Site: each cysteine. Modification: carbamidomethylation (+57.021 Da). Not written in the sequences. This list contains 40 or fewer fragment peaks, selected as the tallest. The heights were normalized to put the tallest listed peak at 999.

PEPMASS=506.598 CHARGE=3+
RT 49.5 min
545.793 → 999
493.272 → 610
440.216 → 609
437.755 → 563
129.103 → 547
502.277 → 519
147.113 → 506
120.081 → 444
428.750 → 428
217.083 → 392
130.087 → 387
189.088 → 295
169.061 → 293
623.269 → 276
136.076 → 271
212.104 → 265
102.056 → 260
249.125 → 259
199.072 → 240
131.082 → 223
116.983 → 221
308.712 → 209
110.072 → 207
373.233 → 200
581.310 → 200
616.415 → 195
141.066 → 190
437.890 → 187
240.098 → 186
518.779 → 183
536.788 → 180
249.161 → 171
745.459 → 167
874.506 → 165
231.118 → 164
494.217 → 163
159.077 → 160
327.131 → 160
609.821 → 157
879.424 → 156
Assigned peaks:
147.113: y1 +K
616.415: y5
308.712: y5^2
745.459: y6 +E
373.233: y6^2
874.506: y7 +E
437.755: y7^2
502.277: y8^2 +E
545.793: y9^2 +S
581.310: y10^2 +A
609.821: y11^2 +G
129.103: y1-H2O
130.087: y1-NH3
428.750: y7-H2O^2
493.272: y8-H2O^2
536.788: y9-H2O^2
249.125: b5-H2O^2
131.082: internal-AS-CO
141.066: internal-AS-H2O
159.077: internal-AS
189.088: internal-SE-CO
199.072: internal-SE-H2O
217.083: internal-SE
102.056: E immonium
Call: (ac)-KEGASEEEIRLSK, highly likely
PTMs: acetylation on the N-terminus; Elemental formula: C63H108N18O25; Backbone bonds with an ion: 8 of 12; Protein: Liver carboxylesterase 1 (CES1, P23141); Neutral mass: 1516.772 Da; Residues whose order the peaks leave open: K1-E2, I9-S12

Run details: The sample was taken from Homo sapiens. Recorded for this sample: method: Q Exactive, LC-MS/MS. Fragmented using HCD.